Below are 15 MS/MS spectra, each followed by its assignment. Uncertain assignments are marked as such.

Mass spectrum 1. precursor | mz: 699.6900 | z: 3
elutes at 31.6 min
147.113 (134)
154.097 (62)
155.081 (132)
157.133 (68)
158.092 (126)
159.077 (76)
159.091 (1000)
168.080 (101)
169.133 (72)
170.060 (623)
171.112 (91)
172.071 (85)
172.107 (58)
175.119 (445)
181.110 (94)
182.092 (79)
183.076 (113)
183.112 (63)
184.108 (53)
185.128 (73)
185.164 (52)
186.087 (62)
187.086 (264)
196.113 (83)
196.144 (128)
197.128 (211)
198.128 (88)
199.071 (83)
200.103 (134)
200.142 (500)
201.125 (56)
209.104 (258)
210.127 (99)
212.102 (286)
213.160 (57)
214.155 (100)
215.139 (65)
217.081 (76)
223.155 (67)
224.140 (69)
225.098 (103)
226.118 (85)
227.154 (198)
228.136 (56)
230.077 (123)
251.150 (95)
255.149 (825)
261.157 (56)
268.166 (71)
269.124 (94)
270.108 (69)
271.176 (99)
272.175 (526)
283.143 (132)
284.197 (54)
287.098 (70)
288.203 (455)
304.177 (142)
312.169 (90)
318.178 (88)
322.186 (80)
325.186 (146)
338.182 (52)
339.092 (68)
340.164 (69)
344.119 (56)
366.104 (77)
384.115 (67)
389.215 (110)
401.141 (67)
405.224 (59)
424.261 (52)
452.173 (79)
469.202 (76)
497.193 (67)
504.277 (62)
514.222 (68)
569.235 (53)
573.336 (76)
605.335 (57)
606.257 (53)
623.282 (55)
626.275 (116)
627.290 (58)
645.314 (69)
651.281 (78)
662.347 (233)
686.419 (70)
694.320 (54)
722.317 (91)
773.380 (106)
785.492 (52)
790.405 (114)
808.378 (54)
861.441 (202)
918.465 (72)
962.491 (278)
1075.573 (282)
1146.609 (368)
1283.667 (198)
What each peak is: 175.119 = y_1, 288.203 = y_2, 504.277 = y_4, 662.347 = y_6, 790.405 = y_7, 861.441 = y_8, 962.491 = y_9, 1075.573 = y_10, 1146.609 = y_11, 1283.667 = y_12, 158.092 = y_1-NH3, 271.176 = y_2-NH3, 645.314 = y_6-NH3, 773.380 = y_7-NH3, 569.235 = b_5-NH3, 272.175 = a_2, 287.098 = GND internal, 322.186 = IHA internal, 344.119 = NDN internal, 401.141 = GNDN internal, 159.091 = W immonium
Candidates:
  WLGNDNIHALTAQGTSELR isolated at M+1 (fairly confident)

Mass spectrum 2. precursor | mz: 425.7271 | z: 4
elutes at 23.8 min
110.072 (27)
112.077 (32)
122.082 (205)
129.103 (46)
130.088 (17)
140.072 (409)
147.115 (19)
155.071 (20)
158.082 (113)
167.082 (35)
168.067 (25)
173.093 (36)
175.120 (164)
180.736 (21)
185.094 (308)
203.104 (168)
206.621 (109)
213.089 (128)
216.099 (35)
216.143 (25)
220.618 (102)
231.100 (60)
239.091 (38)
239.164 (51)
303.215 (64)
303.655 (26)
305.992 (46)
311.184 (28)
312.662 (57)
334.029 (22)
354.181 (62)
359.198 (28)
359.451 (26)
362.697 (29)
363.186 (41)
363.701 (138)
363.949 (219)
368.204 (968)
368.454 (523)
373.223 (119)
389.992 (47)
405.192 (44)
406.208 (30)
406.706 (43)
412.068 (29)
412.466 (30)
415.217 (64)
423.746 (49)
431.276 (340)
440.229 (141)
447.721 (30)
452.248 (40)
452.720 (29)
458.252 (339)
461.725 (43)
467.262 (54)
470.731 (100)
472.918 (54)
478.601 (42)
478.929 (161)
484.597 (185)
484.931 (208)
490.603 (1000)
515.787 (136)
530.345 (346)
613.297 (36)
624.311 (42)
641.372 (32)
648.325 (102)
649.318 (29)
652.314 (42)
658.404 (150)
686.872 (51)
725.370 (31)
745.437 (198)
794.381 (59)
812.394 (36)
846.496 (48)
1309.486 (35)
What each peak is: 175.120 = y_1, 303.215 = y_2, 431.276 = y_3, 216.143 = y_3^2, 530.345 = y_4, 658.404 = y_5, 745.437 = y_6, 373.223 = y_6^2, 423.746 = y_7^2, 467.262 = y_8^2, 515.787 = y_9^2, 686.872 = y_12^2, 458.252 = y_12^3, 490.603 = y_13^3, 368.204 = y_13^4, 231.100 = b_2, 641.372 = y_5-NH3, 213.089 = b_2-H2O, 652.314 = b_6-H2O, 203.104 = a_2, 311.184 = PGR internal, 440.229 = PGRE internal, 624.311 = PGREPS internal, 368.454 = y_13^4 13C
Candidates:
  Q(deam)TPGREPSTSQVQKR (confident)

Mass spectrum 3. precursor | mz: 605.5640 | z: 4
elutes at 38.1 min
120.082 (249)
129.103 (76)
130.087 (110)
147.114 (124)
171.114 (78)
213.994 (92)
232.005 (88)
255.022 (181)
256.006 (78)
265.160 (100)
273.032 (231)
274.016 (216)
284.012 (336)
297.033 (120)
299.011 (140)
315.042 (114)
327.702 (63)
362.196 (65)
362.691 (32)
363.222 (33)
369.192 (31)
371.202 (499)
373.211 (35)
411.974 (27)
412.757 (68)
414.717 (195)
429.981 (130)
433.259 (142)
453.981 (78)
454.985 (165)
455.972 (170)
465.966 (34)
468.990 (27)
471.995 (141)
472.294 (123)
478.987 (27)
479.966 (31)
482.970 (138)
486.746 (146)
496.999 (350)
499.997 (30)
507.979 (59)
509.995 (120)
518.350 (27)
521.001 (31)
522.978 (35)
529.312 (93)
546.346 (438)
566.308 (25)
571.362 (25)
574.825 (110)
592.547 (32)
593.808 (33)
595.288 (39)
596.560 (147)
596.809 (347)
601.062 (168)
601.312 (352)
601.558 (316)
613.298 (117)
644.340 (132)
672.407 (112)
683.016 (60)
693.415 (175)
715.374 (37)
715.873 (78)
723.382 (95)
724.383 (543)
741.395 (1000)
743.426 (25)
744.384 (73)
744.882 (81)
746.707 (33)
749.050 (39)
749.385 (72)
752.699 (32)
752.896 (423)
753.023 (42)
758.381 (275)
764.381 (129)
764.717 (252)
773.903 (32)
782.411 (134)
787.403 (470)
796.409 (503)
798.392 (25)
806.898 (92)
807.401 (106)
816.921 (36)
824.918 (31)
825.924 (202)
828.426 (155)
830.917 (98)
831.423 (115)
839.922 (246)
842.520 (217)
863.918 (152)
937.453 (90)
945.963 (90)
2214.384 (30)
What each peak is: 147.114 = y_1, 373.211 = y_3, 529.312 = y_4, 265.160 = y_4^2, 644.340 = y_5, 741.395 = y_6, 371.202 = y_6^2, 828.426 = y_7, 414.717 = y_7^2, 486.746 = y_9^2, 806.898 = y_15^2, 863.918 = y_16^2, 937.453 = y_17^2, 433.259 = b_3, 546.346 = b_4, 693.415 = b_5, 574.825 = b_9^2, 724.383 = b_12^2, 752.896 = b_13^2, 796.409 = b_14^2, 839.922 = b_15^2, 945.963 = b_17^2, 683.016 = b_18^3, 758.381 = b_20^3, 129.103 = y_1-H2O, 130.087 = y_1-NH3, 723.382 = y_6-H2O, 362.196 = y_6-H2O^2, 362.691 = y_6-NH3^2, 566.308 = b_9-NH3^2, 715.374 = b_12-H2O^2, 715.873 = b_12-NH3^2, 744.384 = b_13-NH3^2, 787.403 = b_14-H2O^2, 830.917 = b_15-H2O^2, 831.423 = b_15-NH3^2, 518.350 = a_4, 601.062 = prec-H2O^4, 601.312 = prec-NH3^4, 369.192 = PDR internal, 595.288 = PDRPE internal, 120.082 = F immonium, 601.558 = prec-NH3^4 13C, 744.882 = b_13-NH3^2 13C, 807.401 = y_15^2 13C
Candidates:
  RYLLFNGQRPSDGSSPDRPEK (confident)

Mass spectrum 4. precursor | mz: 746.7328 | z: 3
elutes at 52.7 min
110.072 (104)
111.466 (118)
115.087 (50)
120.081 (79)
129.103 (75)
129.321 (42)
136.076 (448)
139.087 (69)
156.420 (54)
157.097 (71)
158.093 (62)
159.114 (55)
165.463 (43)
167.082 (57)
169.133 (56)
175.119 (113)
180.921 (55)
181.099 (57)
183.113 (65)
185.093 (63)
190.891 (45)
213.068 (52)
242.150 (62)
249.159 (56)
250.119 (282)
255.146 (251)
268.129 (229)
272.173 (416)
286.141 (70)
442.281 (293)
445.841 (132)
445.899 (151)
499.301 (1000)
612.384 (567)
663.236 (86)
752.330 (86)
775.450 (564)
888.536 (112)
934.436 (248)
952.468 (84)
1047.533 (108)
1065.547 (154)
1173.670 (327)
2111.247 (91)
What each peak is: 175.119 = y_1, 272.173 = y_2, 442.281 = y_4, 499.301 = y_5, 612.384 = y_6, 775.450 = y_7, 888.536 = y_8, 1173.670 = y_11, 752.330 = b_7, 1065.547 = b_10, 158.093 = y_1-NH3, 255.146 = y_2-NH3, 934.436 = b_9-H2O, 1047.533 = b_10-H2O, 157.097 = PS-CO internal, 167.082 = PS-H2O internal, 185.093 = PS internal, 242.150 = QL internal, 268.129 = PST-H2O internal, 286.141 = PST internal, 110.072 = H immonium, 136.076 = Y immonium
Candidates:
  NN(deam)GHTVQLSLPSTLYLGGLPR (tentative)
  N(deam)NGHTVQLSLPSTLYLGGLPR (doubtful)
  NNGHTVQ(deam)LSLPSTLYLGGLPR (doubtful)
Positional isomers that this scan does not fully resolve.

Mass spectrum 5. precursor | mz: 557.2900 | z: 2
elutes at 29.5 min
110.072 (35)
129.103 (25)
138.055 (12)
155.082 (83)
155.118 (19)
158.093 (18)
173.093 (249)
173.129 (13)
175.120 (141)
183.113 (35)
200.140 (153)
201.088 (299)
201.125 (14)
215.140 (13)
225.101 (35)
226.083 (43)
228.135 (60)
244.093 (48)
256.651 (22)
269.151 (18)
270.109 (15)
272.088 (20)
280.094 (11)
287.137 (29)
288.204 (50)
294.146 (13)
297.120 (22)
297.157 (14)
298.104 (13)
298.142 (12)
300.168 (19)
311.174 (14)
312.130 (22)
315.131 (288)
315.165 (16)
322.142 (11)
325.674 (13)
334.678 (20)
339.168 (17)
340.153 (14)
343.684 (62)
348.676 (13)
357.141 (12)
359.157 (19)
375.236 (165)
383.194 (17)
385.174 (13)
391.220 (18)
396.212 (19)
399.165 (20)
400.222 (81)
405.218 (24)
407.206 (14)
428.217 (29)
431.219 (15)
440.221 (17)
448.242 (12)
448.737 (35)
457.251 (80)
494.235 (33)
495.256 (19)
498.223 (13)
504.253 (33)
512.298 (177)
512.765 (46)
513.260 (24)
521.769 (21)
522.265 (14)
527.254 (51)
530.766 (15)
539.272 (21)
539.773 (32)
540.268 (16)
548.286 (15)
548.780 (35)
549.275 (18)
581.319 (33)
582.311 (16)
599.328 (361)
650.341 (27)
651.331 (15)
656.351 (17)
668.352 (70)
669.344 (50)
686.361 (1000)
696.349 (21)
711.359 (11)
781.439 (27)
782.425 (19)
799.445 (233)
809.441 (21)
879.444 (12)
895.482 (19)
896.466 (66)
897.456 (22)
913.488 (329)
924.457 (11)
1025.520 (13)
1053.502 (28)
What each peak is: 175.120 = y_1, 288.204 = y_2, 375.236 = y_3, 512.298 = y_4, 599.328 = y_5, 300.168 = y_5^2, 686.361 = y_6, 343.684 = y_6^2, 799.445 = y_7, 400.222 = y_7^2, 913.488 = y_8, 457.251 = y_8^2, 521.769 = y_9^2, 201.088 = b_2, 315.131 = b_3, 428.217 = b_4, 158.093 = y_1-NH3, 581.319 = y_5-H2O, 668.352 = y_6-H2O, 334.678 = y_6-H2O^2, 781.439 = y_7-H2O, 782.425 = y_7-NH3, 391.220 = y_7-H2O^2, 895.482 = y_8-H2O, 896.466 = y_8-NH3, 448.242 = y_8-H2O^2, 448.737 = y_8-NH3^2, 512.765 = y_9-H2O^2, 513.260 = y_9-NH3^2, 297.120 = b_3-H2O, 298.104 = b_3-NH3, 498.223 = b_5-NH3, 173.093 = a_2, 287.137 = a_3, 548.286 = prec-H2O^2, 548.780 = prec-NH3^2, 173.129 = LS-CO internal, 183.113 = LS-H2O internal, 200.140 = NL-CO internal, 201.125 = LS internal, 225.101 = SH internal, 226.083 = EN-H2O internal, 228.135 = NL internal, 244.093 = EN internal, 297.157 = NLS-H2O internal, 312.130 = SSH internal, 315.165 = NLS internal, 399.165 = SSHS internal, 110.072 = H immonium
Candidates:
  AENLSSHSLR (confident)

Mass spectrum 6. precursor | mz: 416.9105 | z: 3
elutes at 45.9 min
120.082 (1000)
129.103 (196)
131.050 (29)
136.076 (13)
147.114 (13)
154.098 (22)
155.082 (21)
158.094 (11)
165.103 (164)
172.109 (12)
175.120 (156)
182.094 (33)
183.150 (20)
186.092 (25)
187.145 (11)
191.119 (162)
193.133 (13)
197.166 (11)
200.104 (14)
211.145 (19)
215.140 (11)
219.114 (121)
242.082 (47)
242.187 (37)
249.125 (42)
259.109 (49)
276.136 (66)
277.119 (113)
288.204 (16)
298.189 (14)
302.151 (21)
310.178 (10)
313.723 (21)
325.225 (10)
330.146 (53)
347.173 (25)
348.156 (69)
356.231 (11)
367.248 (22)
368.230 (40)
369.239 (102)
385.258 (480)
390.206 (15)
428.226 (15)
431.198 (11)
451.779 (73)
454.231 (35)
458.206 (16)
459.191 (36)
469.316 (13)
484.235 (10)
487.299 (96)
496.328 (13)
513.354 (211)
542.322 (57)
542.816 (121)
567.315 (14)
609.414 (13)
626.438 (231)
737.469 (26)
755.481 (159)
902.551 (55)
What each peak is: 175.120 = y_1, 288.204 = y_2, 385.258 = y_3, 193.133 = y_3^2, 513.354 = y_4, 626.438 = y_5, 313.723 = y_5^2, 755.481 = y_6, 902.551 = y_7, 451.779 = y_7^2, 487.299 = y_8^2, 276.136 = b_2, 347.173 = b_3, 158.094 = y_1-NH3, 367.248 = y_3-H2O, 368.230 = y_3-NH3, 496.328 = y_4-NH3, 609.414 = y_5-NH3, 737.469 = y_6-H2O, 369.239 = y_6-H2O^2, 542.322 = y_9-H2O^2, 542.816 = y_9-NH3^2, 259.109 = b_2-NH3, 330.146 = b_3-NH3, 172.109 = QA-CO internal, 183.150 = PL-CO internal, 191.119 = AF-CO internal, 200.104 = QA internal, 211.145 = PL internal, 219.114 = AF internal, 242.187 = LK internal, 249.125 = FE-CO internal, 277.119 = FE internal, 348.156 = AFE internal, 390.206 = FEL internal, 120.082 = F immonium
Candidates:
  FQAFELKPLR (confident)

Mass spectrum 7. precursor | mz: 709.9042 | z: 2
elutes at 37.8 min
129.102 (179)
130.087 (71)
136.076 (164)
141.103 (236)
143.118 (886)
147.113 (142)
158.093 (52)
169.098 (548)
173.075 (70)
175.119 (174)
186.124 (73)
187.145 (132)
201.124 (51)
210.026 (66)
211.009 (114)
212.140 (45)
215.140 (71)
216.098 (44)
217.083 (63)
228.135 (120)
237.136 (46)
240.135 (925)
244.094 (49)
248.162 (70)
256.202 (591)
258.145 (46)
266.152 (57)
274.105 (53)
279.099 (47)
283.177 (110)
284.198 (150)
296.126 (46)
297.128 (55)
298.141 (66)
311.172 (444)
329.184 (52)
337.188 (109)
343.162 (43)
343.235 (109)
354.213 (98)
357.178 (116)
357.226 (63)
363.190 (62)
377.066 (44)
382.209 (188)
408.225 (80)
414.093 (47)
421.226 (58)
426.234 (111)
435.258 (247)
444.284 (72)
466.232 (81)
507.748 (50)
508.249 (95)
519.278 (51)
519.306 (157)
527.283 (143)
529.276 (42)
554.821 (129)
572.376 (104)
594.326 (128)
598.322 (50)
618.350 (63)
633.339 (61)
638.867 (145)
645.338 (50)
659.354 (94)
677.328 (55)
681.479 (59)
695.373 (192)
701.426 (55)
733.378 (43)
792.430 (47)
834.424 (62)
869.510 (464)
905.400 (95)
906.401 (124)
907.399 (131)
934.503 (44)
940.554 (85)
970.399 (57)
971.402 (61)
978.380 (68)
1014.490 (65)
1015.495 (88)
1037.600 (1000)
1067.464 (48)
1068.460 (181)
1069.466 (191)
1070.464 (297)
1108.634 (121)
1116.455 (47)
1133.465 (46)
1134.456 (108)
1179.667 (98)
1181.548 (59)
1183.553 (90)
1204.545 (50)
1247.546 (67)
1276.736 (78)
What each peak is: 147.113 = y_1, 343.235 = y_3, 444.284 = y_4, 572.376 = y_5, 701.426 = y_6, 869.510 = y_8, 435.258 = y_8^2, 940.554 = y_9, 1037.600 = y_10, 519.306 = y_10^2, 1108.634 = y_11, 554.821 = y_11^2, 1179.667 = y_12, 1276.736 = y_13, 638.867 = y_13^2, 240.135 = b_3, 311.172 = b_4, 382.209 = b_5, 129.102 = y_1-H2O, 130.087 = y_1-NH3, 212.140 = a_3, 283.177 = a_4, 354.213 = a_5, 266.152 = PAP internal, 298.141 = PAE internal, 329.184 = AEK internal, 337.188 = PAAP internal, 408.225 = PAAPA internal, 426.234 = PAEK internal, 466.232 = PAPAE internal, 527.283 = PAEKT internal, 594.326 = PAPAEK internal
Candidates:
  AAPAAPAPAEKTPVK (confident)

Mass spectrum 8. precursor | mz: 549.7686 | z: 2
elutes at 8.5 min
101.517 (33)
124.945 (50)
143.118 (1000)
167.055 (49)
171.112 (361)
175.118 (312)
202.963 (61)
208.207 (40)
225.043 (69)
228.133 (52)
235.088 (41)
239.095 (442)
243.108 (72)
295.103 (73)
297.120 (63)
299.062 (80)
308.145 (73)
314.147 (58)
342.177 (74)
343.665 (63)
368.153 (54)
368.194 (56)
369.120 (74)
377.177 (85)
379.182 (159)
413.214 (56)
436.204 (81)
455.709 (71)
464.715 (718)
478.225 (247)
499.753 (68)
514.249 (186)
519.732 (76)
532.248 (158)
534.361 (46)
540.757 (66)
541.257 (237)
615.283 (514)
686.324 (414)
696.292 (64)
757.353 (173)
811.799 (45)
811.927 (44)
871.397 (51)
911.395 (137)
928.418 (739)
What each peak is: 175.118 = y_1, 377.177 = y_3, 478.225 = y_4, 615.283 = y_5, 308.145 = y_5^2, 686.324 = y_6, 343.665 = y_6^2, 757.353 = y_7, 379.182 = y_7^2, 871.397 = y_8, 436.204 = y_8^2, 928.418 = y_9, 464.715 = y_9^2, 514.249 = y_10^2, 171.112 = b_2, 228.133 = b_3, 342.177 = b_4, 413.214 = b_5, 911.395 = y_9-NH3, 455.709 = y_9-H2O^2, 143.118 = a_2, 540.757 = prec-H2O^2, 541.257 = prec-NH3^2, 243.108 = GNA internal, 314.147 = GNAA internal
Candidates:
  AVGNAAHTSDR (confident)

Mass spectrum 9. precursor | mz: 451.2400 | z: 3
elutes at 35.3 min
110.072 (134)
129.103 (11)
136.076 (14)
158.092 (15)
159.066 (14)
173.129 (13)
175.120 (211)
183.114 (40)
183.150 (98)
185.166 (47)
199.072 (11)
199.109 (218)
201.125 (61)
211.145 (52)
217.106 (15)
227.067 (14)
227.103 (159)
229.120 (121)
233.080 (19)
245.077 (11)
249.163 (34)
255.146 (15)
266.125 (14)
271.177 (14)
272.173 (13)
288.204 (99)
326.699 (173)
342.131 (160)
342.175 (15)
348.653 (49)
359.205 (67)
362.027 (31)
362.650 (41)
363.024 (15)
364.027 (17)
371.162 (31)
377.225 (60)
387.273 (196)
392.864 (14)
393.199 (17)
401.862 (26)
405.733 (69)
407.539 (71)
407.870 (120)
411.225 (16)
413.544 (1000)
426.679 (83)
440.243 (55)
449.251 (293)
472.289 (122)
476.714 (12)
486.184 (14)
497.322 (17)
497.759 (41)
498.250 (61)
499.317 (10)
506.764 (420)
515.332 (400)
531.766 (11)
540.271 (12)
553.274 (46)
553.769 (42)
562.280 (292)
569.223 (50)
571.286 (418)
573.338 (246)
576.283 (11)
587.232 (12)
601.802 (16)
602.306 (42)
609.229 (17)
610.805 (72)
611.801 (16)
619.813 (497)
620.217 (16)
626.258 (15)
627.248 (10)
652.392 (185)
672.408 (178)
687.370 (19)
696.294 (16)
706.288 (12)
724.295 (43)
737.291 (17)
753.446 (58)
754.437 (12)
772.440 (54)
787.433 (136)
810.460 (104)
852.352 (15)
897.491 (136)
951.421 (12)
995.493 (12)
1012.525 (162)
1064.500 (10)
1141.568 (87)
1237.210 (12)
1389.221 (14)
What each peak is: 175.120 = y_1, 288.204 = y_2, 387.273 = y_3, 515.332 = y_4, 652.392 = y_5, 326.699 = y_5^2, 753.446 = y_6, 377.225 = y_6^2, 810.460 = y_7, 405.733 = y_7^2, 897.491 = y_8, 449.251 = y_8^2, 1012.525 = y_9, 506.764 = y_9^2, 1141.568 = y_10, 571.286 = y_10^2, 619.813 = y_11^2, 413.544 = y_11^3, 211.145 = b_2, 1064.500 = b_10, 158.092 = y_1-NH3, 271.177 = y_2-NH3, 497.322 = y_4-H2O, 440.243 = y_8-H2O^2, 995.493 = y_9-NH3, 497.759 = y_9-H2O^2, 498.250 = y_9-NH3^2, 562.280 = y_10-H2O^2, 610.805 = y_11-H2O^2, 183.150 = a_2, 199.109 = PE-CO internal, 227.067 = ED-H2O internal, 227.103 = PE internal, 245.077 = ED internal, 266.125 = HQ internal, 342.131 = PED internal, 486.184 = PEDSG internal, 587.232 = PEDSGT internal, 110.072 = H immonium
Candidates:
  LPEDSGTHQVLR (confident)

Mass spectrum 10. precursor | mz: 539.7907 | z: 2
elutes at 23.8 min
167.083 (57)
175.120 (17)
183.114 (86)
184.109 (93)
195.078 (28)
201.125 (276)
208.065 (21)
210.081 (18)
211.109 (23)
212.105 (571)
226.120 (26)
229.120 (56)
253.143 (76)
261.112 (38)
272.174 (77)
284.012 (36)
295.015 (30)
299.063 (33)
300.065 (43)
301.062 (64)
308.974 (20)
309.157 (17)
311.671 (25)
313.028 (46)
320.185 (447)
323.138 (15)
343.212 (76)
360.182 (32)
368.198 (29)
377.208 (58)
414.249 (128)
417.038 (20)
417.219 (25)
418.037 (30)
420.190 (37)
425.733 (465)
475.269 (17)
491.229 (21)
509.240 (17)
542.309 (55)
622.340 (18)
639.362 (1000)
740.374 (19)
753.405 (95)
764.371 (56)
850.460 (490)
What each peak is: 175.120 = y_1, 272.174 = y_2, 343.212 = y_3, 414.249 = y_4, 542.309 = y_5, 639.362 = y_6, 320.185 = y_6^2, 753.405 = y_7, 377.208 = y_7^2, 850.460 = y_8, 425.733 = y_8^2, 475.269 = y_9^2, 229.120 = b_2, 622.340 = y_6-NH3, 311.671 = y_6-NH3^2, 417.219 = y_8-NH3^2, 211.109 = b_2-H2O, 201.125 = a_2, 184.109 = PN-CO internal, 212.105 = PN internal, 226.120 = PQ internal, 309.157 = PNP internal, 368.198 = PQAA internal
Candidates:
  Q(deam)VPNPQAAPR (confident)

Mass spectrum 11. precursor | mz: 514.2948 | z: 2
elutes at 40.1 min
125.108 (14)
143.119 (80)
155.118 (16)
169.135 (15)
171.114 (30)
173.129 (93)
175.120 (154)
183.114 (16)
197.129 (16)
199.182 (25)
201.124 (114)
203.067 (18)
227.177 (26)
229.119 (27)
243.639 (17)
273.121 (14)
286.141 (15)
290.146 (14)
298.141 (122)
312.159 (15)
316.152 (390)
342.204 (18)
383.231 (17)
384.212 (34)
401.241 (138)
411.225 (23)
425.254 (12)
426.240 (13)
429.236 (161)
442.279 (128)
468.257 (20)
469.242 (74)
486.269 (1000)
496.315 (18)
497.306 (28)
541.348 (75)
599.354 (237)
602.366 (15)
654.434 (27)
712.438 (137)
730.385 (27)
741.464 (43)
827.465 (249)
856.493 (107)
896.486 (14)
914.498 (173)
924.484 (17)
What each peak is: 175.120 = y_1, 290.146 = y_2, 486.269 = y_4, 243.639 = y_4^2, 599.354 = y_5, 712.438 = y_6, 827.465 = y_7, 914.498 = y_8, 201.124 = b_2, 316.152 = b_3, 429.236 = b_4, 273.121 = y_2-NH3, 468.257 = y_4-H2O, 469.242 = y_4-NH3, 896.486 = y_8-H2O, 183.114 = b_2-H2O, 298.141 = b_3-H2O, 411.225 = b_4-H2O, 173.129 = a_2, 401.241 = a_4, 169.135 = PV-CO internal, 197.129 = PV internal, 199.182 = LI-CO internal, 203.067 = SD internal, 227.177 = LI internal, 229.119 = DL internal, 312.159 = PVD internal, 342.204 = DLI internal
Candidates:
  LSDLIPVDR (confident)

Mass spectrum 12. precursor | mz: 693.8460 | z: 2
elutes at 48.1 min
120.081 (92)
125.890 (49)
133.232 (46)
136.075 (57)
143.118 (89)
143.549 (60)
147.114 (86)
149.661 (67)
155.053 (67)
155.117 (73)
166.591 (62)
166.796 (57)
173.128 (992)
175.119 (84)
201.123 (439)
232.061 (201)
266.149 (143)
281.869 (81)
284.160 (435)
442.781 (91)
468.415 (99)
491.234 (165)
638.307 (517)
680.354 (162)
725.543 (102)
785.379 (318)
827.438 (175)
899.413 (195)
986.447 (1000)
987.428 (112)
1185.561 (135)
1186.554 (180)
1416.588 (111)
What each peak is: 175.119 = y_1, 491.234 = y_4, 638.307 = y_5, 785.379 = y_6, 899.413 = y_7, 986.447 = y_8, 1186.554 = y_10, 201.123 = b_2, 284.160 = b_3-H2O, 173.128 = a_2, 120.081 = F immonium
Candidates:
  LSTVSNFFMNAR (confident)

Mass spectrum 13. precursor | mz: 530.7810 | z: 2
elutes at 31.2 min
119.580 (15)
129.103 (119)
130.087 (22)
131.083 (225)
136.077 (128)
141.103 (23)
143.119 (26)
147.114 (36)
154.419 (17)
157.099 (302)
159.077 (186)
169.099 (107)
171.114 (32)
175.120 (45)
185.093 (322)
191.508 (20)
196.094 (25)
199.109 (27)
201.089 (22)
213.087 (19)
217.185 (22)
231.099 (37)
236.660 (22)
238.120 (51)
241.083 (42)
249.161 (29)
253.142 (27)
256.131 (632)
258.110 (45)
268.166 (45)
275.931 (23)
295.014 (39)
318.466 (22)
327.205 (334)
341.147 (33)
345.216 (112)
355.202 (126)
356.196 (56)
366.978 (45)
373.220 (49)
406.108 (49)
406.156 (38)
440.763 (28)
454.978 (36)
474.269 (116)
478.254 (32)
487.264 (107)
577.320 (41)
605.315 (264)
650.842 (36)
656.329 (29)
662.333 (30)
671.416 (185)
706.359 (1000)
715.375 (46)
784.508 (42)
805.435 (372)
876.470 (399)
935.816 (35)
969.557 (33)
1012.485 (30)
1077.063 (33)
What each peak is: 175.120 = y_1, 373.220 = y_3, 474.269 = y_4, 605.315 = y_5, 706.359 = y_6, 805.435 = y_7, 876.470 = y_8, 487.264 = y_9^2, 185.093 = b_2, 256.131 = b_3, 355.202 = b_4, 356.196 = y_3-NH3, 478.254 = y_9-H2O^2, 238.120 = b_3-H2O, 157.099 = a_2, 327.205 = a_4, 141.103 = PA-CO internal, 143.119 = AV-CO internal, 169.099 = PA internal, 171.114 = AV internal, 199.109 = TP internal, 268.166 = PAV internal
Candidates:
  SPAVTMTPTR (confident)

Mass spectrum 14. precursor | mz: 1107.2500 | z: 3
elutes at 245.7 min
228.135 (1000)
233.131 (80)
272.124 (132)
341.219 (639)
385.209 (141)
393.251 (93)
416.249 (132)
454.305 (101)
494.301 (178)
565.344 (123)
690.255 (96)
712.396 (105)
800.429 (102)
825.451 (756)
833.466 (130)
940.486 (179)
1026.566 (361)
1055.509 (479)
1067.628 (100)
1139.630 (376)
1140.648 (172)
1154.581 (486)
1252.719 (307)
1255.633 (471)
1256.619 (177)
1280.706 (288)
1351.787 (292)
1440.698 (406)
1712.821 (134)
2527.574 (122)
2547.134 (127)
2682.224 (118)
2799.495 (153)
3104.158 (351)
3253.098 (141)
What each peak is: 393.251 = y_3, 494.301 = y_4, 565.344 = y_5, 825.451 = y_7, 940.486 = y_8, 1055.509 = y_9, 1154.581 = y_10, 1255.633 = y_11, 1440.698 = y_13, 1026.566 = b_9, 272.124 = VGD internal, 385.209 = LVGD internal
Candidates:
  KKN(deam)IILEEGKEILVGDVGQTVDDPYATFVK (tentative)
  KKNIILEEGKEILVGDVGQTVDDPYATFVK isolated at M+1 (doubtful)
  KKNIILEEGKEILVGDVGQ(deam)TVDDPYATFVK (doubtful)

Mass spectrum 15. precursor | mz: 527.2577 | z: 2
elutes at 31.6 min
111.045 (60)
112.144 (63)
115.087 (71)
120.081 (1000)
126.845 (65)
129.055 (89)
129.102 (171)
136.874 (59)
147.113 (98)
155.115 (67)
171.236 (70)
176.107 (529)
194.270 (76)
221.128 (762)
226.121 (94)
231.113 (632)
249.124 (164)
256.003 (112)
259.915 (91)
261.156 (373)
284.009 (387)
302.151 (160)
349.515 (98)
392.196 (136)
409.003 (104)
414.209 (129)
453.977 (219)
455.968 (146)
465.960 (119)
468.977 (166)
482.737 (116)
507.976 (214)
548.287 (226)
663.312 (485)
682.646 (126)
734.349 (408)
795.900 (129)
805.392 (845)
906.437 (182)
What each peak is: 147.113 = y_1, 261.156 = y_2, 392.196 = y_3, 548.287 = y_5, 663.312 = y_6, 734.349 = y_7, 805.392 = y_8, 906.437 = y_9, 249.124 = b_2, 129.102 = y_1-H2O, 231.113 = b_2-H2O, 302.151 = b_3-H2O, 221.128 = a_2, 120.081 = F immonium
Candidates:
  FTAAN(deam)GVMNK (confident)

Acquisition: The specimen is from Homo sapiens. The peptide ions were fragmented by HCD.